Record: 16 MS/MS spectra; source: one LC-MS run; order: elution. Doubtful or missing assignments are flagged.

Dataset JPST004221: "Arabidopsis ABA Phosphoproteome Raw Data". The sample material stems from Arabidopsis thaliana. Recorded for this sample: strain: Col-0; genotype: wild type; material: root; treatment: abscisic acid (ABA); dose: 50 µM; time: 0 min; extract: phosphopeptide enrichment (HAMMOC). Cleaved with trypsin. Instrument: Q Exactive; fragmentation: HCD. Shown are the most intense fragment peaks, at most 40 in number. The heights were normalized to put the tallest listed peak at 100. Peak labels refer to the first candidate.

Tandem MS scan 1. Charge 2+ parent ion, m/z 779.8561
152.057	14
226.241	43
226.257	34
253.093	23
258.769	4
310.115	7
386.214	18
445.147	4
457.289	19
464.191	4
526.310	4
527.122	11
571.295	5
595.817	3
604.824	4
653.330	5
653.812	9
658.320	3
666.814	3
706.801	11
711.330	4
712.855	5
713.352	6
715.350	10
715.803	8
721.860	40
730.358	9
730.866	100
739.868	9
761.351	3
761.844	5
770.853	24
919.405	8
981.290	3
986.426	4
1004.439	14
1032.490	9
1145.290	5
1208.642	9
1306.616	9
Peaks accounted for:
ion	m/z
y4	457.289
y13	1306.616
y13(2+)	653.812
b2 +HD	253.093
b3 +G	310.115
b5 +PG	464.191
b8 +PSL	761.351
b14(2+)	706.801
y5-98	526.310
y13-98	1208.642
y13-98(2+)	604.824
b11-98	1004.439
parent-98(2+)	730.866
parent-18(2+)	770.853
Likeliest peptide: HDGPGPSLSSS[Phospho]PGRK (probable, 85%); else HDGPGPSLS[Phospho]SSPGRK (unlikely, 5%)
These differ only in where the modification sits.
Monoisotopic mass: 1557.6937 Da
Mass error: +2.5 ppm

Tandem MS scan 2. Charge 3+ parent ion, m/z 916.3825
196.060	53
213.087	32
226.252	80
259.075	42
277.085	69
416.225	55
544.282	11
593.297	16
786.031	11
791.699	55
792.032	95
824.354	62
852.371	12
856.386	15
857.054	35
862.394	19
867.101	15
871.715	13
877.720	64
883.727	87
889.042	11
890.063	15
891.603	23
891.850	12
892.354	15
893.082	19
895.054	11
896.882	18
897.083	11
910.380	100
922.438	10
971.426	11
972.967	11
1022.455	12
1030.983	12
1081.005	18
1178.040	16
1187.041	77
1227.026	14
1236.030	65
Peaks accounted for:
ion	m/z
y4	416.225
y5 +Q	544.282
y17(2+)	971.426
y22(2+)	1236.030
y22(3+)	824.354
b2 +EM[Oxidation]	277.085
y11-98(2+)	593.297
y17-98(2+)	922.438
y18-98(2+)	972.967
y20-98(2+)	1081.005
y22-98(2+)	1187.041
y22-18(2+)	1227.026
b2-64	213.087
b2-18	259.075
parent-98(3+)	883.727
parent-64(3+)	895.054
parent-18(3+)	910.380
Likeliest peptide: EM[Oxidation]PDTDTGKETQDSVS[Phospho]EEKQPGSR (possible, 45%); else EM[Oxidation]PDTDTGKETQDS[Phospho]VSEEKQPGSR (possible, 45%)
These differ only in where the modification sits.

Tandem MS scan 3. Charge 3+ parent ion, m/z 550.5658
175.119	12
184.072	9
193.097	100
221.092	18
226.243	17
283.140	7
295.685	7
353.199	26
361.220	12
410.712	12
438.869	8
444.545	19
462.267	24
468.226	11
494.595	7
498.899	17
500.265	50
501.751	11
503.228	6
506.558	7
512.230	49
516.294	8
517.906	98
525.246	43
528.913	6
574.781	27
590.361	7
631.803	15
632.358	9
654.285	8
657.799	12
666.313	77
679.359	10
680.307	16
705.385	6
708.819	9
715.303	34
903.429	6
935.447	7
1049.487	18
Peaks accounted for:
ion	m/z
y1 +R	175.119
y3 +SV	361.220
y4 +T	462.267
y5 +K	590.361
y5(2+)	295.685
y6 +D	705.385
y6(2+)	353.199
y7(2+) +D	410.712
y8 +D	935.447
y8(2+)	468.226
y9 +N	1049.487
y9(2+)	525.246
y10(2+) +V	574.781
y11(2+) +N	631.803
y12(2+) +S[Phospho]	715.303
b2 +GY	221.092
y12-98(2+)	666.313
b5-98	503.228
a2	193.097
parent-98(3+)	517.906
Likeliest peptide: GYS[Phospho]NVNDDDKTSVR (confident, 99%)
Monoisotopic mass: 1648.6730 Da
Mass error: +1.6 ppm
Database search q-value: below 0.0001

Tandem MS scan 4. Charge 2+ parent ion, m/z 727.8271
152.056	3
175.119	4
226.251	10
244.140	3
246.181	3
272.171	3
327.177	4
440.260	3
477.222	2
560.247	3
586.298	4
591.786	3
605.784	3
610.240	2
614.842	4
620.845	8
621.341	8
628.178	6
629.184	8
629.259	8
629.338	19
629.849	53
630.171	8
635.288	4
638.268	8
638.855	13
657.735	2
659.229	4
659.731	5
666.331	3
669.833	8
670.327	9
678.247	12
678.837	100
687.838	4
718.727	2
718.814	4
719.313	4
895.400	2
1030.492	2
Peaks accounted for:
ion	m/z
y2 +VK	246.181
y4 +S[Phospho]F	560.247
y8	1030.492
b2 +RS	244.140
b5 +T[Phospho]LK	666.331
b7 +ND	895.400
b3-98	327.177
b4-98	440.260
b10-98(2+)	605.784
parent-98(2+)	678.837
parent-18(2+)	718.814
parent-17(2+)	719.313
Likeliest peptide: RST[Phospho]LKNDS[Phospho]FVK (probable, 85%); else RS[Phospho]TLKNDS[Phospho]FVK (unlikely, 10%)
These differ only in where the modification sits.
Monoisotopic mass: 1453.6368 Da
Mass error: +2.0 ppm
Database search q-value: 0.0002

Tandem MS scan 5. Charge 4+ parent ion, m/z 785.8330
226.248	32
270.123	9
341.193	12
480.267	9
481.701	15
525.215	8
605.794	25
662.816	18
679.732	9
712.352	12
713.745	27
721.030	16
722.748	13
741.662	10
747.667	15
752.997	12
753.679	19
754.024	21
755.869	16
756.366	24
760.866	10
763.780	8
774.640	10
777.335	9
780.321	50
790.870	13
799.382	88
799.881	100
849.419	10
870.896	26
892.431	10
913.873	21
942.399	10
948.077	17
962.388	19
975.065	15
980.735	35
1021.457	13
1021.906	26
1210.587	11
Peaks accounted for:
ion	m/z
y3 +HGK	341.193
y11	1210.587
y11(2+)	605.794
y12(2+) +N	662.816
y13(2+) +V	712.352
y14(2+) +S	755.869
y15(2+) +S	799.382
y17(2+) +SV	892.431
y26(3+)	980.735
b12(2+)	722.748
y15-17(2+)	790.870
b12-18(2+)	713.745
y14(2+) 13C	756.366
y15(2+) 13C	799.881
Likeliest peptide: TVNYDS[Phospho]HDETDSVSSVNPDNGKDKDHGK (unlikely, 35%); else TVNY[Phospho]DSHDETDSVSSVNPDNGKDKDHGK (unlikely, 25%); else T[Phospho]VNYDSHDETDSVSSVNPDNGKDKDHGK (unlikely, 20%); else TVNYDSHDET[Phospho]DSVSSVNPDNGKDKDHGK (unlikely, 10%)
These differ only in where the modification sits.

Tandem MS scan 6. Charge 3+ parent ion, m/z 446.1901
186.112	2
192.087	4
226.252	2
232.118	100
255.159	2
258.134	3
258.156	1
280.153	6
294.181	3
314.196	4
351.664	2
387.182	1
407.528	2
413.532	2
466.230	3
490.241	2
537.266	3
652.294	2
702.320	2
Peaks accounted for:
ion	m/z
y2 +FK	294.181
y4 +GD	466.230
y5 +A	537.266
y6 +D	652.294
b2 +TR	258.156
b4-98	490.241
b6-98	702.320
b6-98(2+)	351.664
b7-98(2+)	387.182
parent-98(3+)	413.532
Likeliest peptide: TRYS[Phospho]PDAGDFK (probable, 90%)
Monoisotopic mass: 1335.5496 Da
Mass error: -0.9 ppm

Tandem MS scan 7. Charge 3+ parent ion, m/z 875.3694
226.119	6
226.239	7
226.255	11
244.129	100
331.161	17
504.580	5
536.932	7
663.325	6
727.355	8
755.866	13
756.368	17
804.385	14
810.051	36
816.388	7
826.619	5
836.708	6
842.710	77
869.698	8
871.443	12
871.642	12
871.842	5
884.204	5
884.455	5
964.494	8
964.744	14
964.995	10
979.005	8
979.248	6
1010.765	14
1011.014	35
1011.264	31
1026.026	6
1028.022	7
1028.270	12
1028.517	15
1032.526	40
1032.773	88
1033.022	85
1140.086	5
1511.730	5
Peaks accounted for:
ion	m/z
b2 +KD	244.129
y14-98(2+)	804.385
b2-18	226.119
parent-98(3+)	842.710
parent-17(3+)	869.698
Likeliest peptide: KDS[Phospho]EEHLS[Phospho]SHEEEDERPLIGK (unlikely, 25%); else KDS[Phospho]EEHLSS[Phospho]HEEEDERPLIGK (unlikely, 25%); else KDSEEHLS[Phospho]S[Phospho]HEEEDERPLIGK (unlikely, 5%)
These differ only in where the modification sits.

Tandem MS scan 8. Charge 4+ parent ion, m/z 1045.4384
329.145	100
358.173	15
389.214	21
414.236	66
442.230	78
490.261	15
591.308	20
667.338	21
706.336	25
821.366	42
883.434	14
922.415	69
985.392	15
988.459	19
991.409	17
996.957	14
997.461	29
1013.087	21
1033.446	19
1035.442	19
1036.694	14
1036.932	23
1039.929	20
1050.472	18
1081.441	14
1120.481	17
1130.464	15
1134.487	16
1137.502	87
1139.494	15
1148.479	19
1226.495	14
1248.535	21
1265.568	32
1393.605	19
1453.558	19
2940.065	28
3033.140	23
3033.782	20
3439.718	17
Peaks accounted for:
ion	m/z
y4	389.214
y5 +T	490.261
y6 +T	591.308
y7 +D	706.336
y8 +D	821.366
y9 +T	922.415
y10 +Q	1050.472
y11 +S	1137.502
y12 +Q	1265.568
y13 +Q	1393.605
y19(2+)	1035.442
b3 +VDN	329.145
b4 +I	442.230
b6 +PQ	667.338
y10-17	1033.446
y11-17	1120.481
y12-17	1248.535
a4	414.236
internal-TQQ	358.173
Likeliest peptide: VDNIPQSQTDTEETQQS[Phospho]QTDTEETQQSQTDDTTGNAK (unlikely, 20%); else VDNIPQS[Phospho]QTDTEETQQSQTDTEETQQSQTDDTTGNAK (unlikely, 20%); else VDNIPQSQTDTEET[Phospho]QQSQTDTEETQQSQTDDTTGNAK (unlikely, 15%); else VDNIPQSQTDT[Phospho]EETQQSQTDTEETQQSQTDDTTGNAK (unlikely, 15%)
These differ only in where the modification sits.

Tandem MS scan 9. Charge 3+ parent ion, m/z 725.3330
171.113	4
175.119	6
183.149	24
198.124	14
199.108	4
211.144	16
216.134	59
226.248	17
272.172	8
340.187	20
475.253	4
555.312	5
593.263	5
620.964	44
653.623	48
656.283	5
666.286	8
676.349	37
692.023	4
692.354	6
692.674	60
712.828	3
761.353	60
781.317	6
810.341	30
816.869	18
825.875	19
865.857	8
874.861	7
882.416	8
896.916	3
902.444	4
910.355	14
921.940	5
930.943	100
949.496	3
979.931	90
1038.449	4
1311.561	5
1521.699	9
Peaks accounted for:
ion	m/z
y1 +R	175.119
y5	666.286
y6 +D	781.317
y7 +E	910.355
y8 +K	1038.449
y9(2+) +F	593.263
y13(2+)	810.341
y14(2+) +E	874.861
y16(2+) +PI	979.931
y16(3+)	653.623
b2 +SK	216.134
b5 +PIE	555.312
y11-98	1311.561
y11-98(2+)	656.283
y12-98(2+)	712.828
y13-98	1521.699
y13-98(2+)	761.353
y14-98(2+)	825.875
y14-18(2+)	865.857
y15-98(2+)	882.416
y16-98(2+)	930.943
b2-18	198.124
b2-17	199.108
parent-98(3+)	692.674
internal-LG	171.113
internal-PI-28	183.149
internal-PI	211.144
internal-PIE	340.187
Likeliest peptide: SKPIEPLGS[Phospho]FKEDTC[Carbamidomethyl]TER (confident, 99%)
Monoisotopic mass: 2172.9763 Da
Mass error: +0.4 ppm
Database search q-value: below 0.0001

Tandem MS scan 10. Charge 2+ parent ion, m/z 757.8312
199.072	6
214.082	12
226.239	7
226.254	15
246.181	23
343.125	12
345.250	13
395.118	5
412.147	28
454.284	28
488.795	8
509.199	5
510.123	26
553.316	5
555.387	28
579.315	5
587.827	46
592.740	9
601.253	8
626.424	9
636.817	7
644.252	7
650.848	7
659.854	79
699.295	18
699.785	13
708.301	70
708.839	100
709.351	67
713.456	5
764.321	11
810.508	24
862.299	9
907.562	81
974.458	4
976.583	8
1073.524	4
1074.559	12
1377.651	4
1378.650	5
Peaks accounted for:
ion	m/z
y2 +VK	246.181
y3 +V	345.250
y5 +PI	555.387
y6 +A	626.424
y7 +S	713.456
y8 +P	810.508
y9 +P	907.562
y9(2+)	454.284
y10 +S[Phospho]	1074.559
y10-98	976.583
y10-98(2+)	488.795
y11-98(2+)	553.316
y12-98(2+)	636.817
b3-98	214.082
b4-98	343.125
b5-98	510.123
b9-98	862.299
parent-98(2+)	708.839
Likeliest peptide: SGS[Phospho]ES[Phospho]PPSAPIVVK (likely, 75%); else S[Phospho]GSES[Phospho]PPSAPIVVK (unlikely, 20%)
These differ only in where the modification sits.

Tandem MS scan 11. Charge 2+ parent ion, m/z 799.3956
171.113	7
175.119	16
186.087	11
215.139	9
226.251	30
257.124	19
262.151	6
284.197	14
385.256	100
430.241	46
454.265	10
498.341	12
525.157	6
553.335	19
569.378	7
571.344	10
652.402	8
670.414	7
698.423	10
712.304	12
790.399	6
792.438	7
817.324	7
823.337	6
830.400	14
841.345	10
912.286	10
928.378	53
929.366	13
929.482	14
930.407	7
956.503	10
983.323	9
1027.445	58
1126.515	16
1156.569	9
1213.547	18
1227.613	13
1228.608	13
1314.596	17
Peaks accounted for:
ion	m/z
y1 +R	175.119
y2 +S	262.151
y4 +PA	430.241
y6 +TT[Phospho]	712.304
y7 +E	841.345
y8 +S	928.378
y9 +V	1027.445
y10 +V	1126.515
y11 +S	1213.547
y12 +T	1314.596
b2 +GL	171.113
b3 +I	284.197
b6 +TSV	571.344
b7 +V	670.414
y7-18	823.337
y8-98	830.400
b5-18	454.265
b6-18	553.335
b7-18	652.402
internal-IT	215.139
Likeliest peptide: GLITSVVSETT[Phospho]PASR (probable, 85%); else GLITSVVSET[Phospho]TPASR (unlikely, 15%)
These differ only in where the modification sits.
Monoisotopic mass: 1596.7760 Da
Mass error: +0.4 ppm
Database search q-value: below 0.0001

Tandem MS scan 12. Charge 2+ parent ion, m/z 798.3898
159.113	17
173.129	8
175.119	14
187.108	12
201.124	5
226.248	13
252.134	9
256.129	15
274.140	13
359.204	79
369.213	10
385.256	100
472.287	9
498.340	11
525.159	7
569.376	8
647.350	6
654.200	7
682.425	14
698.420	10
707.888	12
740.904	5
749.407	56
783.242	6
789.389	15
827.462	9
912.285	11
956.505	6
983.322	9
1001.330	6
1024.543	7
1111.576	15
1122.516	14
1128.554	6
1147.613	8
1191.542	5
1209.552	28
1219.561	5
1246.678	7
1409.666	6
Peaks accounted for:
ion	m/z
y1 +R	175.119
y3 +PS	359.204
y4 +L	472.287
y6 +PL	682.425
y10	1122.516
y11 +S	1209.552
y13 +SI	1409.666
b2 +SV	187.108
b3 +S	274.140
y10-98	1024.543
y11-98	1111.576
y11-18	1191.542
b3-18	256.129
b4-18	369.213
b12-18	1219.561
a2	159.113
parent-98(2+)	749.407
parent-18(2+)	789.389
internal-SI-28	173.129
internal-SI	201.124
Likeliest peptide: SVSISGTDS[Phospho]PLLPSR (probable, 85%); else SVSISGT[Phospho]DSPLLPSR (unlikely, 15%)
These differ only in where the modification sits.
Monoisotopic mass: 1594.7604 Da
Mass error: +2.9 ppm
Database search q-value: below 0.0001

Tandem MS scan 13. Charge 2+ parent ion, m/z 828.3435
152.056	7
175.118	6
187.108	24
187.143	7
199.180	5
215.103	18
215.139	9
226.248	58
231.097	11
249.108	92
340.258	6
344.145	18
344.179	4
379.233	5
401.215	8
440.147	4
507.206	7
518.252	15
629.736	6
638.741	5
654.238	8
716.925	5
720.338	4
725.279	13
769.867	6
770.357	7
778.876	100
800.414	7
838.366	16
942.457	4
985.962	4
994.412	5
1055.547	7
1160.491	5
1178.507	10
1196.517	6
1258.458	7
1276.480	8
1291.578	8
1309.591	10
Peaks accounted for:
ion	m/z
y2 +TE	249.108
b2 +DV	215.103
b3 +E	344.145
b4 +Y	507.206
b5 +M[Oxidation]	654.238
b6 +A	725.279
b7 +L	838.366
y2-18	231.097
y3-18	344.179
y7-98	720.338
b9-98	994.412
b11-98	1196.517
b11-18	1276.480
b12-98	1309.591
a2	187.108
internal-TL-28	187.143
internal-TL	215.139
internal-EYM[Oxidation]	440.147
Likeliest peptide: DVEYM[Oxidation]ALS[Phospho]STTLTE (possible, 50%); else DVEYM[Oxidation]ALSS[Phospho]TTLTE (unlikely, 35%); else DVEYM[Oxidation]ALSST[Phospho]TLTE (unlikely, 10%)
These differ only in where the modification sits.

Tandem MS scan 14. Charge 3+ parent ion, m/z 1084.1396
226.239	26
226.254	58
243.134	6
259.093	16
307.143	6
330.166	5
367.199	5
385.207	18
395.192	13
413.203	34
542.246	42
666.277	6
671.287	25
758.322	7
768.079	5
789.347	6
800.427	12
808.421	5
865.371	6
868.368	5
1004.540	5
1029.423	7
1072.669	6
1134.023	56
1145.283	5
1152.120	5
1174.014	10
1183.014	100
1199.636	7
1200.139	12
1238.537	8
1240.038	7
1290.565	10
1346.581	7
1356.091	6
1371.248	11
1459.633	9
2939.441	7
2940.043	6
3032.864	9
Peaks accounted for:
ion	m/z
y2 +C[Carbamidomethyl]K	307.143
y5 +TEE	666.277
y7 +AQ	865.371
y12	1459.633
y18(2+)	1029.423
y21(2+) +PPL	1183.014
y23(2+) +SQ	1290.565
b4	413.203
b5 +E	542.246
b6 +E	671.287
b7 +S	758.322
y21-98(2+)	1134.023
y21-18(2+)	1174.014
y22-17(2+)	1238.537
b4-18	395.192
b8-18	868.368
a4	385.207
internal-LE	243.134
internal-EE	259.093
internal-SLE	330.166
Likeliest peptide: [Gln->pyro-Glu]-QTSLEESQPPLSSSVAS[Phospho]PSHC[Carbamidomethyl]LAQTEEC[Carbamidomethyl]K (likely, 65%); else [Gln->pyro-Glu]-QTSLEESQPPLSSS[Phospho]VASPSHC[Carbamidomethyl]LAQTEEC[Carbamidomethyl]K (unlikely, 10%); else [Gln->pyro-Glu]-QTSLEESQPPLS[Phospho]SSVASPSHC[Carbamidomethyl]LAQTEEC[Carbamidomethyl]K (unlikely, 5%); else [Gln->pyro-Glu]-QTSLEESQPPLSS[Phospho]SVASPSHC[Carbamidomethyl]LAQTEEC[Carbamidomethyl]K (unlikely, 5%)
These differ only in where the modification sits.

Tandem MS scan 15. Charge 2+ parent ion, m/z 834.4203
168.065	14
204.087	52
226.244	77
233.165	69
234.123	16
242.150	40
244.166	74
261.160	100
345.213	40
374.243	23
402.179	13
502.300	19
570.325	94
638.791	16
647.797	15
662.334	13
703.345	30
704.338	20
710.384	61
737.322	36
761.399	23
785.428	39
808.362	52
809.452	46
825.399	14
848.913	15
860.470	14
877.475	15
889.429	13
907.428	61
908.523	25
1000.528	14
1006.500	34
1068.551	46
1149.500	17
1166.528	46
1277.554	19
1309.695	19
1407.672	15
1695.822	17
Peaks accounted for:
ion	m/z
y2 +PK	244.166
y3 +T	345.213
y6 +PGA	570.325
y7 +S[Phospho]	737.322
y8 +A	808.362
y9 +V	907.428
y10 +V	1006.500
y11 +C[Carbamidomethyl]	1166.528
y12(2+) +Q	647.797
y13 +L	1407.672
y13(2+)	704.338
b2 +FL	261.160
b3 +L	374.243
b4 +Q	502.300
b5 +C[Carbamidomethyl]	662.334
b6 +V	761.399
b7 +V	860.470
y8-98	710.384
y9-98	809.452
y10-98	908.523
y11-98	1068.551
y11-17	1149.500
y12-17	1277.554
y12-18(2+)	638.791
y13-98	1309.695
b9-98	1000.528
a2	233.165
parent-98(2+)	785.428
internal-LQ	242.150
internal-LQC[Carbamidomethyl]	402.179
Likeliest peptide: FLLQC[Carbamidomethyl]VVAS[Phospho]PGATPK (probable, 90%)
Monoisotopic mass: 1666.8154 Da
Mass error: +6.4 ppm
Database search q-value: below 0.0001

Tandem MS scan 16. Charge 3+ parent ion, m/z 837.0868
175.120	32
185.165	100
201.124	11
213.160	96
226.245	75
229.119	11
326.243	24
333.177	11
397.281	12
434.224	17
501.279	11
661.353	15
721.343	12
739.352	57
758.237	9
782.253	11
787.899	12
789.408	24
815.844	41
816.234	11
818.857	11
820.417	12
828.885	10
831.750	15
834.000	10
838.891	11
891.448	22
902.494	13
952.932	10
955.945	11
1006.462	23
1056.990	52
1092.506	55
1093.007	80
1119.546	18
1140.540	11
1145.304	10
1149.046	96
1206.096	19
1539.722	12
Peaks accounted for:
ion	m/z
y3 +GEK	333.177
y4 +T	434.224
y6 +QV	661.353
y7 +Q	789.408
y8 +I	902.494
y10 +GC[Carbamidomethyl]	1119.546
y14	1539.722
y15(2+) +H	838.891
y17(2+) +SF	955.945
y18(2+) +T	1006.462
y19(2+) +T	1056.990
y20(2+) +A	1092.506
y21(2+) +L	1149.046
b2 +VL	213.160
b3 +L	326.243
b4 +A	397.281
y21-17(2+)	1140.540
a2	185.165
internal-VT	201.124
y20(2+) 13C	1093.007
Likeliest peptide: VLLATTSFHASDFGC[Carbamidomethyl]IQQVTGEK (confident, 99%)
Monoisotopic mass: 2508.2319 Da
Mass error: +2.7 ppm
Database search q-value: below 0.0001